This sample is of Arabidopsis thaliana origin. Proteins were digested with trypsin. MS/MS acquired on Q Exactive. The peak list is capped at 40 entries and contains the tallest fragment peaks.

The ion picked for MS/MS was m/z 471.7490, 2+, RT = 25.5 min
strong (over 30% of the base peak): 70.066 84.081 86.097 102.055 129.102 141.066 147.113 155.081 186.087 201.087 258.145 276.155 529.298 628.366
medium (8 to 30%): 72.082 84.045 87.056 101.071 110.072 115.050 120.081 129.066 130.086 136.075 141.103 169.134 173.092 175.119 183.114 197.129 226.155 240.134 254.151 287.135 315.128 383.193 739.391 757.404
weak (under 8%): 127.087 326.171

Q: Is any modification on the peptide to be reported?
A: None.

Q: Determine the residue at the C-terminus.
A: K, that is, lysine.

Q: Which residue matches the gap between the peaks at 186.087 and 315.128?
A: Subtraction gives 129.041, which matches the residue mass of glutamate (E) (129.043).

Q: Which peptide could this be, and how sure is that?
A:
#1 GGAEVGPVEK (0.99)

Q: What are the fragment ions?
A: 70.066 immonium P | 72.082 immonium V | 84.045 immonium E-18 | 84.081 immonium K-17 | 87.056 a2 | 101.071 int GA-28 | 102.055 immonium E | 115.050 b2 | 127.087 int GP-28 | 129.066 int GA | 129.102 y1-18 | 130.086 y1-17 | 147.113 y1 | 155.081 int GP | 169.134 int PV-28 | 173.092 int AE-28 | 186.087 b3 | 197.129 int PV | 201.087 int AE | 254.151 int VGP | 258.145 y2-18 | 276.155 y2 | 287.135 a4 | 315.128 b4 | 326.171 int PVE | 383.193 int EVGP | 529.298 y5 | 628.366 y6 | 739.391 y7-18 | 757.404 y7

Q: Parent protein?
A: DnaJ homolog subfamily C GRV2 (GRV2, F4IVL6), residues 1175 to 1184 (other genes whose proteins hold it: 4).

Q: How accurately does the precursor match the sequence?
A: A theoretical m/z of 471.7482 puts the error at +1.7 ppm.

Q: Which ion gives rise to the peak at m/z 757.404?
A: m/z 757.404 is assigned as y7, that is, the last 7 residues (EVGPVEK), charge 1+.

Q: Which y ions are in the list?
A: y1, y2, y5, y6 and y7.